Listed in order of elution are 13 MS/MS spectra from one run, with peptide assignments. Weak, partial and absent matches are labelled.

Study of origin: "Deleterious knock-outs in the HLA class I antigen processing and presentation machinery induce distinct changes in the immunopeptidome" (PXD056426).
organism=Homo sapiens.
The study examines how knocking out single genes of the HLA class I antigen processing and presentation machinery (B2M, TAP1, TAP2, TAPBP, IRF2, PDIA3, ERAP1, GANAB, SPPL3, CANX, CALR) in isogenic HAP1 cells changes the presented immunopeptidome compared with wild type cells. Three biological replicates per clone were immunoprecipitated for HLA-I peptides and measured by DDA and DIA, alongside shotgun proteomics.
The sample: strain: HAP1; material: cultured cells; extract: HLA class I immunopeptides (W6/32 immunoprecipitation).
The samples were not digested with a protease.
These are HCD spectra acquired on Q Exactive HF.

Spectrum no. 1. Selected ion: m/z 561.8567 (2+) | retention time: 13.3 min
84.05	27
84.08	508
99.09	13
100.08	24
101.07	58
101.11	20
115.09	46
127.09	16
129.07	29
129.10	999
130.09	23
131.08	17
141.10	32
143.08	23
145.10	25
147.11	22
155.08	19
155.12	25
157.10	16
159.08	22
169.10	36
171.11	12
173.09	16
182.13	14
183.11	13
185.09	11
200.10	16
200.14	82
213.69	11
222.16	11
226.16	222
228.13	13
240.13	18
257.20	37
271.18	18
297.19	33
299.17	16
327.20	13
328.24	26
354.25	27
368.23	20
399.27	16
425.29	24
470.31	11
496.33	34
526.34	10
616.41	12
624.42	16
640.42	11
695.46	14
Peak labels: no assignments
Sequences that fit: no confident match
Neutral mass: 1121.699 Da

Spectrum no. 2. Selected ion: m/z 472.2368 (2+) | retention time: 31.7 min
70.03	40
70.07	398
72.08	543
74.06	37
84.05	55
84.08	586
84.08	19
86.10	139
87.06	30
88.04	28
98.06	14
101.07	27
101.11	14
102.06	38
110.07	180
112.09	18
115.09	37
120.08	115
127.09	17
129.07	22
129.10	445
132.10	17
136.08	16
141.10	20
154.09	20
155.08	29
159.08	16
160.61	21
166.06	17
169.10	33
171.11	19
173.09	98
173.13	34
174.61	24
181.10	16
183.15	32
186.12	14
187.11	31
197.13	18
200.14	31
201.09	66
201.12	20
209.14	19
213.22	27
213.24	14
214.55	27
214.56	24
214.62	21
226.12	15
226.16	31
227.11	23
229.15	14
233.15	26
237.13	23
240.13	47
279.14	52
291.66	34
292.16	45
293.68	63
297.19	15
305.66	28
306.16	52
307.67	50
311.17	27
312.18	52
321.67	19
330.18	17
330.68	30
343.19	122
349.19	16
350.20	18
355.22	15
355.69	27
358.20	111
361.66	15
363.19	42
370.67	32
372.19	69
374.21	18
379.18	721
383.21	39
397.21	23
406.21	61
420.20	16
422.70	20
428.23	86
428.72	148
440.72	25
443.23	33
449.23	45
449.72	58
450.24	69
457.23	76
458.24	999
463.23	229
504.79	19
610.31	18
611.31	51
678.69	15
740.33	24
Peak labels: no assignments
Sequences that fit: unidentified
Neutral mass: 942.459 Da

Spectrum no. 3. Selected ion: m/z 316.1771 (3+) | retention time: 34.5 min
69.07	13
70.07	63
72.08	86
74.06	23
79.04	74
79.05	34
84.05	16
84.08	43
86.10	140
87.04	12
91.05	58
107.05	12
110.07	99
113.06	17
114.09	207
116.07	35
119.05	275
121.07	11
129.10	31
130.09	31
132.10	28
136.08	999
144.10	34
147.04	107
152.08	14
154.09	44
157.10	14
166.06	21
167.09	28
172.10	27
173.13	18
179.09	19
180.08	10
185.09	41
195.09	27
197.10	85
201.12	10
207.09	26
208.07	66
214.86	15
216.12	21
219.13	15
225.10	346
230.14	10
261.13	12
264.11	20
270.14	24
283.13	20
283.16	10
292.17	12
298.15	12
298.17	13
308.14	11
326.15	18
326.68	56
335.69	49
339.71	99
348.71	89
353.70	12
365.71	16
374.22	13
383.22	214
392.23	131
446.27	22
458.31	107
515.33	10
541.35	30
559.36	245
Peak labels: 132.10 -> y1+, 458.31 -> y4+, 559.36 -> y5+, 348.71 -> y6++, 392.23 -> y7++, 114.09 -> y1-H2O+, 541.35 -> y5-H2O+, 339.71 -> y6-H2O++, 383.22 -> y7-H2O++, 197.10 -> int SH-CO, 207.09 -> int SH-H2O, 225.10 -> int SH, 308.14 -> int SHT-H2O, 326.15 -> int SHT, 74.06 -> imm(T), 86.10 -> imm(L/I), 110.07 -> imm(H), 136.08 -> imm(Y)
Sequences that fit:
  YSHTGRII	near certain, 98%
Chemical formula: C42H67N13O12 | Intensity explained: 64% | Bond coverage: 5 of 7 | Neutral mass: 945.509 Da | Stretches of unproven order: G5-I7

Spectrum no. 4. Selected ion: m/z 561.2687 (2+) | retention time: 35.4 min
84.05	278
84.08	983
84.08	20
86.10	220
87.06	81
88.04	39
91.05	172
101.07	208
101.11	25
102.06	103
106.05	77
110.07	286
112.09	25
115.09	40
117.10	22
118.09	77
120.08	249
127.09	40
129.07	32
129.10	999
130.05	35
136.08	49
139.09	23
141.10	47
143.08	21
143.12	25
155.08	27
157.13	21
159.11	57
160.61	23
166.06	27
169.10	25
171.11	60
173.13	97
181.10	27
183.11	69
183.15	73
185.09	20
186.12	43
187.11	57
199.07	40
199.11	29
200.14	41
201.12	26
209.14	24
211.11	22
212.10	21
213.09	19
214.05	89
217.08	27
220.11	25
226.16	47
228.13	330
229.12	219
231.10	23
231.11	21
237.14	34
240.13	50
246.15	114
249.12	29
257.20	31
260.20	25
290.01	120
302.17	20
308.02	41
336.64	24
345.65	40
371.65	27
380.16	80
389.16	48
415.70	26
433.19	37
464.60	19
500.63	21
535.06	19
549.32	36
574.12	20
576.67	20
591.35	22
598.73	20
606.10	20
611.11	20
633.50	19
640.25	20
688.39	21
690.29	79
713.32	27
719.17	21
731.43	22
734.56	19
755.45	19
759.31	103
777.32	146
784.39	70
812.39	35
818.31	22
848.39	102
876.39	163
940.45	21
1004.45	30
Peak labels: 118.09 -> y1+, 246.15 -> y2+, 433.19 -> b3+, 690.29 -> b5+, 345.65 -> b5++, 777.32 -> b6+, 389.16 -> b6++, 876.39 -> b7+, 1004.45 -> b8+, 228.13 -> y2-H2O+, 229.12 -> y2-NH3+, 336.64 -> b5-H2O++, 713.32 -> b6-CH4SO+, 759.31 -> b6-H2O+, 380.16 -> b6-H2O++, 812.39 -> b7-CH4SO+, 940.45 -> b8-CH4SO+, 848.39 -> a7+, 84.05 -> imm(E-H2O), 101.07 -> imm(Q), 102.06 -> imm(E), 112.09 -> imm(R-NH3)
Sequences that fit:
  REM(+15.99)QESVQV	very likely, 85%
Chemical formula: C44H76N14O18S | Intensity explained: 30% | Bond coverage: 5 of 8 | Neutral mass: 1120.523 Da | Stretches of unproven order: R1-M3, Q4-E5

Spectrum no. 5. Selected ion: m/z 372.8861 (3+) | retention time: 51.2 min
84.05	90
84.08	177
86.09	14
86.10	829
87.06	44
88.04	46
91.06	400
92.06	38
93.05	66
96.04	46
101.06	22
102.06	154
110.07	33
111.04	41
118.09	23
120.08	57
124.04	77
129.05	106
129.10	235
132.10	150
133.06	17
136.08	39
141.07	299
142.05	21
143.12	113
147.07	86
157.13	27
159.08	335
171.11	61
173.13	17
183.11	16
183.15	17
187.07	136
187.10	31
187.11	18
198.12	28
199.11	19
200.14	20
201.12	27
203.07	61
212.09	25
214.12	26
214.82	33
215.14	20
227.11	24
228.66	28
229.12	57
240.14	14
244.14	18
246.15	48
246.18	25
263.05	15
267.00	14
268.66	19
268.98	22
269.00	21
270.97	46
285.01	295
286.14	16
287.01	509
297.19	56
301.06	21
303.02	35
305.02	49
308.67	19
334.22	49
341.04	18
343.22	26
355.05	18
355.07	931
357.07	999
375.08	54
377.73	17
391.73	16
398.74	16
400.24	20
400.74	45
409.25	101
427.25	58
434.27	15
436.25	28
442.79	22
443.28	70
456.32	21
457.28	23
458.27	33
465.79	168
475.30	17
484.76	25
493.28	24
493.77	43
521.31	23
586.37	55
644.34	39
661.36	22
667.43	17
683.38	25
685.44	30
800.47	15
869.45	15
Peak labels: 132.10 -> y1+, 246.15 -> y2+, 465.79 -> y8++, 187.07 -> b2+, 644.34 -> b6+, 436.25 -> b8++, 493.28 -> b9++, 229.12 -> y2-NH3+, 457.28 -> y8-NH3++, 521.31 -> y9-H2O++, 427.25 -> b8-H2O++, 484.76 -> b9-NH3++, 159.08 -> a2+, 458.27 -> int SRTL, 84.05 -> imm(E-H2O), 84.08 -> imm(K-NH3), 86.10 -> imm(L/I), 87.06 -> imm(N), 102.06 -> imm(E)
Sequences that fit:
  GESRTLKVNL	likely, 70%
Neutral mass: 1115.636 Da

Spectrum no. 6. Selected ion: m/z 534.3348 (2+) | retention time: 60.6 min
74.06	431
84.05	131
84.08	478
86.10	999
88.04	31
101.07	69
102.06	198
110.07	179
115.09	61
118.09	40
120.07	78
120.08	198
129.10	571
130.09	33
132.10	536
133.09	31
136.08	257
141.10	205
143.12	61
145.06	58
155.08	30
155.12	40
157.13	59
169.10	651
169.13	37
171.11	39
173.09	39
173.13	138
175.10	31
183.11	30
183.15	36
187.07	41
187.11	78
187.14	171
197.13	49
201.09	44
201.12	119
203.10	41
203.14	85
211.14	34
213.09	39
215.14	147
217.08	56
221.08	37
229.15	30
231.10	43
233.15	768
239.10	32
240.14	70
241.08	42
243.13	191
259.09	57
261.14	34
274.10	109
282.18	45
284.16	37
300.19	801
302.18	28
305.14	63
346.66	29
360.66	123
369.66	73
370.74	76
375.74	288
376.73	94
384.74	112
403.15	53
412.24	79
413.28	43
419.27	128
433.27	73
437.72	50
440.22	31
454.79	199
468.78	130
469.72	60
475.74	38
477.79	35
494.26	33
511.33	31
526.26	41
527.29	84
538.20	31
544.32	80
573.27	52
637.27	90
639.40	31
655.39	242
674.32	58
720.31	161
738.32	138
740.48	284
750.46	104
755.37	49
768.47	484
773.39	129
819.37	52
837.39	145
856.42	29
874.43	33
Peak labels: 132.10 -> y1+, 203.14 -> y2+, 187.11 -> b2+, 300.19 -> b3+, 413.28 -> b4+, 169.10 -> b2-H2O+, 282.18 -> b3-H2O+, 84.05 -> imm(Q-NH3), 86.10 -> imm(L/I), 101.07 -> imm(Q)
Sequences that fit:
  SVIIQNLPAL	likely, 75%
Neutral mass: 1066.655 Da

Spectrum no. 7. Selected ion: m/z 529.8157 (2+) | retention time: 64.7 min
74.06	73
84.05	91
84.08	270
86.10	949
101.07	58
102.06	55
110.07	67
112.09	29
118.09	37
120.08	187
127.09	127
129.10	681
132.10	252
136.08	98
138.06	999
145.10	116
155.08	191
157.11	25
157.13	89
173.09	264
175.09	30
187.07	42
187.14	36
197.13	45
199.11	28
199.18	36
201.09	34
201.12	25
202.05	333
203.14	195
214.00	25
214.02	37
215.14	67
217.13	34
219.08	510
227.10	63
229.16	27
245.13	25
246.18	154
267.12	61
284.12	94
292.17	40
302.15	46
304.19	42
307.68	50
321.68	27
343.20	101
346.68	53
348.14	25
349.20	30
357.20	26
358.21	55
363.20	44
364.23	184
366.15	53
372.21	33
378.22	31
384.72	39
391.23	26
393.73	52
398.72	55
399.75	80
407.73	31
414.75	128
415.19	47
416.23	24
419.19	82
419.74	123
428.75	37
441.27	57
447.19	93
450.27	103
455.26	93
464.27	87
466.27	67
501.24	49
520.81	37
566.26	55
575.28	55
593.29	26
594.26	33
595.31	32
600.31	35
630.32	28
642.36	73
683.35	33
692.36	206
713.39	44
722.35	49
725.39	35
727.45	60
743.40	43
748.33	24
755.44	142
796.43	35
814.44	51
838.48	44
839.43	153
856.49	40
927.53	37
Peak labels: 132.10 -> y1+, 203.14 -> y2+, 304.19 -> y3+, 642.36 -> b5+, 321.68 -> b5++, 755.44 -> b6+, 378.22 -> b6++, 856.49 -> b7+, 428.75 -> b7++, 927.53 -> b8+, 464.27 -> b8++, 838.48 -> b7-H2O+, 419.74 -> b7-H2O++, 455.26 -> b8-H2O++, 727.45 -> a6+, 520.81 -> parent-H2O++, 74.06 -> imm(T), 84.05 -> imm(E-H2O), 84.08 -> imm(K-NH3), 86.10 -> imm(L/I), 102.06 -> imm(E), 112.09 -> imm(R-NH3)
Sequences that fit:
  REKDILTAI	toss-up, 50%
Neutral mass: 1057.617 Da

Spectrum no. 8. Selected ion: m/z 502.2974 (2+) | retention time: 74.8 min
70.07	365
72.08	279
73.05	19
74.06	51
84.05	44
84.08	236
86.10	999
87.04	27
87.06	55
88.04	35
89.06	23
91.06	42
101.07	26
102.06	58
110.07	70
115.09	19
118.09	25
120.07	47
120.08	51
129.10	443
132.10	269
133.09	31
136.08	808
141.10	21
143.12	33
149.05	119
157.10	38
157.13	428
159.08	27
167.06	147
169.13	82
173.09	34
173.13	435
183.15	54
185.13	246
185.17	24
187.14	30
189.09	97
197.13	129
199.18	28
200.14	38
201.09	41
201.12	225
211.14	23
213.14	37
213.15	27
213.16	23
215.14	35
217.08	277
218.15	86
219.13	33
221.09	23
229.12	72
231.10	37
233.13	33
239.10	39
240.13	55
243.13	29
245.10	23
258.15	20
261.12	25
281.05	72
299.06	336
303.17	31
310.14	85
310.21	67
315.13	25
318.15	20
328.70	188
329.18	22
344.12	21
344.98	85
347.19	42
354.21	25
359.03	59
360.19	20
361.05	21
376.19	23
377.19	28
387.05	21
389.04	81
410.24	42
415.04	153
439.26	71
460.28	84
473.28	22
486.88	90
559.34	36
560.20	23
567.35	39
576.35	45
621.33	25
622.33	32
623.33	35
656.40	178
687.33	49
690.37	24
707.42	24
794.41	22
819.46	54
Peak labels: 218.15 -> y2+, 347.19 -> y3+, 460.28 -> y4+, 559.34 -> y5+, 656.40 -> y6+, 328.70 -> y6++, 819.46 -> y7+, 410.24 -> y7++, 185.13 -> b2+, 200.14 -> y2-H2O+, 201.12 -> y2-NH3+, 329.18 -> y3-H2O+, 157.13 -> a2+, 169.13 -> int PV-CO, 185.17 -> int VL-CO, 197.13 -> int PV, 213.16 -> int VL, 215.14 -> int LE-CO, 233.13 -> int YP-CO, 240.13 -> int EK-H2O, 243.13 -> int LE, 258.15 -> int EK, 261.12 -> int YP, 310.21 -> int PVL, 360.19 -> int YPV, 439.26 -> int PVLE, 473.28 -> int LYPV, 567.35 -> int PVLEK, 70.07 -> imm(P), 72.08 -> imm(V), 84.05 -> imm(E-H2O), 84.08 -> imm(K-NH3), 86.10 -> imm(L/I), 102.06 -> imm(E), 136.08 -> imm(Y)
Sequences that fit:
  ALYPVLEKA	very likely, 95%
Chemical formula: C48H78N10O13 | Intensity explained: 54% | Bond coverage: 6 of 8 | Neutral mass: 1002.580 Da | Stretches of unproven order: A1-L2, K8-A9

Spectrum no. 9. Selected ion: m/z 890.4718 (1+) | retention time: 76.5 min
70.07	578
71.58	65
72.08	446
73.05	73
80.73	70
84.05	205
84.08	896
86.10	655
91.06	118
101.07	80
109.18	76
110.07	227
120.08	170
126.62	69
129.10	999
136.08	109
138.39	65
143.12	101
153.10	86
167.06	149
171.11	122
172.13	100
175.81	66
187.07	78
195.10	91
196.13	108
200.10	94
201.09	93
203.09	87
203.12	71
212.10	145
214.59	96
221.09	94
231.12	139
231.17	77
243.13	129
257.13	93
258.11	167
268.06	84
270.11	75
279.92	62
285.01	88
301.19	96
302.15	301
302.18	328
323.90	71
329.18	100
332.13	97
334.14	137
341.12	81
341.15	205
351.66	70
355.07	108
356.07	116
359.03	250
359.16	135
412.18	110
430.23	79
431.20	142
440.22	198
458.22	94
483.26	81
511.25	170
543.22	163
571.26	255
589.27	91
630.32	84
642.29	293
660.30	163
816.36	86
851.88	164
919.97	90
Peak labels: 231.17 -> y2+, 231.12 -> b2+, 302.15 -> b3+, 431.20 -> b4+, 589.27 -> b6+, 660.30 -> b7+, 571.26 -> b6-H2O+, 642.29 -> b7-H2O+, 203.12 -> a2+, 258.11 -> int AEG, 329.18 -> int GTAV, 332.13 -> int MAE, 359.16 -> int AEGT, 72.08 -> imm(V), 84.05 -> imm(E-H2O), 86.10 -> imm(L/I)
Sequences that fit:
  VMAEGTAVL	very likely, 90%
Chemical formula: C38H67N9O13S | Intensity explained: 28% | Bond coverage: 5 of 8 | Neutral mass: 889.465 Da | Stretches of unproven order: V1-M2, G5-T6, V8-L9

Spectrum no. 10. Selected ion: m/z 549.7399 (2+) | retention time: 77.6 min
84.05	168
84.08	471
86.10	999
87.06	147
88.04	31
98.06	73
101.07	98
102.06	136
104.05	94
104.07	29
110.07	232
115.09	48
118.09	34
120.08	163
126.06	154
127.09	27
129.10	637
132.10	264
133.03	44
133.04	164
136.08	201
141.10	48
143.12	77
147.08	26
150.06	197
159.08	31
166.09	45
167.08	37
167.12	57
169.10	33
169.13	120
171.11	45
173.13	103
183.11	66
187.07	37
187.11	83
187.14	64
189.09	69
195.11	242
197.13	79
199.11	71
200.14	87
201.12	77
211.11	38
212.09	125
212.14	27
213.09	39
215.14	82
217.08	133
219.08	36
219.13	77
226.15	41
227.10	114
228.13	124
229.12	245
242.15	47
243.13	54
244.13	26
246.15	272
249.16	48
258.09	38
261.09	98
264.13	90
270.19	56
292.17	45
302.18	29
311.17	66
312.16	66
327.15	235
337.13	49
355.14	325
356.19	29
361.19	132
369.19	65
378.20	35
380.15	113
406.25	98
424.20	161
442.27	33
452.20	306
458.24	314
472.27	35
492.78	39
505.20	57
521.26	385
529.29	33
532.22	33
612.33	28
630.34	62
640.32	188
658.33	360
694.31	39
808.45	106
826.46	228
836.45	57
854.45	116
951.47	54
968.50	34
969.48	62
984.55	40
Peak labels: 150.06 -> y1+, 505.20 -> y4+, 217.08 -> b2+, 380.15 -> b3+, 261.09 -> y2-H2O+, 189.09 -> a2+, 84.05 -> imm(E-H2O), 86.10 -> imm(L/I), 102.06 -> imm(E), 104.05 -> imm(M), 136.08 -> imm(Y)
Sequences that fit:
  SEYLTPEEM	long shot, 30%
Neutral mass: 1097.465 Da

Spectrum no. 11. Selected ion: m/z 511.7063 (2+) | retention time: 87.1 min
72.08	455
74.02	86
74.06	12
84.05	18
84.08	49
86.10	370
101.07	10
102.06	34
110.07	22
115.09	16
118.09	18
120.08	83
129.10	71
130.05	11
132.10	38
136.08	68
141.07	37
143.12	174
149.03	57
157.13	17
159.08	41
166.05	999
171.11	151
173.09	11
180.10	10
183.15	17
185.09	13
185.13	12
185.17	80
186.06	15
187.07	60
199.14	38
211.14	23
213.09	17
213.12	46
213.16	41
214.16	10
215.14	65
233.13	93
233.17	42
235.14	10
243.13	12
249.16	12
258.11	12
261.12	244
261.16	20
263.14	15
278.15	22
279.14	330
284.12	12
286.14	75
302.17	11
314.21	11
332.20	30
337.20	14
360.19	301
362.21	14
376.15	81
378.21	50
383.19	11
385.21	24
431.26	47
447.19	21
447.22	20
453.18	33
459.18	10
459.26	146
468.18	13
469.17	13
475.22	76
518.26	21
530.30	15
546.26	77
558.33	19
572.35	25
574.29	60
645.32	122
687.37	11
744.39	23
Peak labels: no assignments
Sequences that fit: no reliable match
Neutral mass: 1021.398 Da

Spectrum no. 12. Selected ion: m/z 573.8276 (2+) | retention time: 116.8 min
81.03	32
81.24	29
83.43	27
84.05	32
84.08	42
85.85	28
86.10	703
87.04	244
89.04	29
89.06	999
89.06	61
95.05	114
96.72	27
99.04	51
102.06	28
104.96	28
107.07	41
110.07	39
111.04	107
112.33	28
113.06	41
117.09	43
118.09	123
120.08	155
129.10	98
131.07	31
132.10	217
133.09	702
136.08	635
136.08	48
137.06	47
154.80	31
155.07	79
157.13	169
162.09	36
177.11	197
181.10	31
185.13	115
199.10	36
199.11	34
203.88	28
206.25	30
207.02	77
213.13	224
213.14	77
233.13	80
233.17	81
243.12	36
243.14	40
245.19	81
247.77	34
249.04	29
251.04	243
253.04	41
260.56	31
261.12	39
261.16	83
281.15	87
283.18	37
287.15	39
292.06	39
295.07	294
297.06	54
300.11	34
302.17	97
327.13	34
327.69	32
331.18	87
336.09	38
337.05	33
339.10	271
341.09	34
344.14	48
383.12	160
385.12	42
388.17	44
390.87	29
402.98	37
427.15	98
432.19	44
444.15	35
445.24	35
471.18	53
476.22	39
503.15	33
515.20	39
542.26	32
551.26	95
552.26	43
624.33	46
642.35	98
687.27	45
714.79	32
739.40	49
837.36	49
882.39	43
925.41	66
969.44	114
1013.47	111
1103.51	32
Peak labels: no assignments
Sequences that fit: no confident match
Neutral mass: 1145.641 Da

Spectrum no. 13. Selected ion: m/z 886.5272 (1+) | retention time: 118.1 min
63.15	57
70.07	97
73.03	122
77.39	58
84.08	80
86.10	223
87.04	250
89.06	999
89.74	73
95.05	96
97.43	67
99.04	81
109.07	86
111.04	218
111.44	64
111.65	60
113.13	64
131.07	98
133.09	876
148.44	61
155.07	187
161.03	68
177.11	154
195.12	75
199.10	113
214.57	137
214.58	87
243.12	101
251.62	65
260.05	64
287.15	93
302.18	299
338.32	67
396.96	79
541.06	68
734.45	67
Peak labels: no assignments
Sequences that fit: no reliable match
Neutral mass: 885.520 Da